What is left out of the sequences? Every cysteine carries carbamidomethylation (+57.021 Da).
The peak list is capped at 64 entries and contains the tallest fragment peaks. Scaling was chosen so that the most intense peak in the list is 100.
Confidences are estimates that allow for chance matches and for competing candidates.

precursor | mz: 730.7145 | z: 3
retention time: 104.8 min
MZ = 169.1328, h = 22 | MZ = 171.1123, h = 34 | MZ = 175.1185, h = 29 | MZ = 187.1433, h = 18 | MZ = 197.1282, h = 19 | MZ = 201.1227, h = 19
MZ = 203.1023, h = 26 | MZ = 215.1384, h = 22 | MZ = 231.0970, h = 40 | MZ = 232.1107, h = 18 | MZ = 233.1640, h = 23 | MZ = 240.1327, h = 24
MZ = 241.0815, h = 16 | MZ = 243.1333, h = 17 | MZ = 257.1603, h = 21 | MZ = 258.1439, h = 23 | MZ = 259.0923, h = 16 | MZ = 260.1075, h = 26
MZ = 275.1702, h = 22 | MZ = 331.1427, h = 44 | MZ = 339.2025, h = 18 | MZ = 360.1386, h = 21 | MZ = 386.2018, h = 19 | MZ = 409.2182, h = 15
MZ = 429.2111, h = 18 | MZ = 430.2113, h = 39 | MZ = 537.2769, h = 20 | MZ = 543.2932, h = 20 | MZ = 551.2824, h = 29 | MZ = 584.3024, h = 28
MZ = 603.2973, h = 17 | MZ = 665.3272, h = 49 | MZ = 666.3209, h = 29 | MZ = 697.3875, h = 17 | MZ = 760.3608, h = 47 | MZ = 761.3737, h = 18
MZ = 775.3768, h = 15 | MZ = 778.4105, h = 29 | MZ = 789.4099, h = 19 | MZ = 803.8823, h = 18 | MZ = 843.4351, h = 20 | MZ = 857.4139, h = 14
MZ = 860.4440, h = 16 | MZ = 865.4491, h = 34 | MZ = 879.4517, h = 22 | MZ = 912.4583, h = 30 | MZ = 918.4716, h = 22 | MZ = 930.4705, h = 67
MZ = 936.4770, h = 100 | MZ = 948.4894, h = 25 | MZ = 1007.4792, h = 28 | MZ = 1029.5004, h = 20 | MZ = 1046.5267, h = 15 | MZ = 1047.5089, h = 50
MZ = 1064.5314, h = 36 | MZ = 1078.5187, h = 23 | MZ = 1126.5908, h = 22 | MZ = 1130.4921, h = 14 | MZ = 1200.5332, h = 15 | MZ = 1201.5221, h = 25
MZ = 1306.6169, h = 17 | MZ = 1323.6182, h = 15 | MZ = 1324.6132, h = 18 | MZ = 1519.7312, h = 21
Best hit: AVCVLKGDSPVQGTINFEQK
P(correct): 99%
Other possibilities: none
Modifications: only the fixed ones
Elemental formula: C95H156N26O31S
Monoisotopic mass: 2189.1151 Da
Mass error: +3.0 ppm
Share of listed intensity explained: 57%
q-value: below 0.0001
Protein match: Superoxide dismutase [Cu-Zn] (SOD1, Q8HXQ0)
Precursor neutral mass: 2189.122 Da
Stretches of unproven order: A1-V2, G7-D8, P10-V11, F17-E18, Q19-K20
Peak annotations: int PV-CO 169.1328 | b2 171.1123 | int TI-CO 187.1433 | int PV 197.1282 | int TI 215.1384 | int VC-CO 232.1107 | y2-H2O 257.1603 | y2-NH3 258.1439 | int VC 260.1075 | y2 275.1702 | b3 331.1427 | y3-H2O 386.2018 | b4 430.2113 | b5 543.2932 | y4 551.2824 | y5 665.3272 | y14 2+ 760.3608 | y6-NH3 761.3737 | y6 778.4105 | b8 843.4351 | y7 879.4517 | b9-H2O 912.4583 | y8-H2O 918.4716 | b9 930.4705 | y8 936.4770 | y9-H2O 1046.5267 | y9-NH3 1047.5089 | y9 1064.5314 | b11 1126.5908 | y14 1519.7312

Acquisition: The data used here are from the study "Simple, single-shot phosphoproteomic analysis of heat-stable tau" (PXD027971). Organisms in this study: Macaca mulatta and Rattus norvegicus. The sample: material: dorsolateral prefrontal cortex; time: 15.5 years of age; age group: young; extract: heat-stable fraction, total lysate (unenriched). Proteolytic enzyme: trypsin. Acquisition instrument: Q Exactive.